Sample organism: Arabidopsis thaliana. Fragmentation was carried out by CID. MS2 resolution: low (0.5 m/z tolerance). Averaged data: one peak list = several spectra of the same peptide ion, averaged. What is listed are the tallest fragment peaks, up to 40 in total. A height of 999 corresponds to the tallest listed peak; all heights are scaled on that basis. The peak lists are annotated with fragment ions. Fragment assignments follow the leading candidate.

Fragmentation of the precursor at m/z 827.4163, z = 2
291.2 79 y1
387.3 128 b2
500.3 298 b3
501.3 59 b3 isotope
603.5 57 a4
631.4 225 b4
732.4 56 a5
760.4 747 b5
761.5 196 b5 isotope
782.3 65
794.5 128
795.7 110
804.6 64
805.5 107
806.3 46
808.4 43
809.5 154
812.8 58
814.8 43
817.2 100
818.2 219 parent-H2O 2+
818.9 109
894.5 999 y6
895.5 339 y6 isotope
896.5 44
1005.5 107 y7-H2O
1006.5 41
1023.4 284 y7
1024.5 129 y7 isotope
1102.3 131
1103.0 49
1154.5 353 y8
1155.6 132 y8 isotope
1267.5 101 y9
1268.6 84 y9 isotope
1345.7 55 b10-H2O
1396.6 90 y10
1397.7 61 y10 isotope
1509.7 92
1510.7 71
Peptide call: [+144.1021]-LEIMEPC[+57.0215]C[+57.0215]SVK[+144.1021], probability 99%
Modifications: an iTRAQ 4-plex tag on the N-terminus, carbamidomethylation on C7, carbamidomethylation on C8 and an iTRAQ 4-plex tag on K11
Monoisotopic mass: 1652.8180 Da
Explained intensity: 77%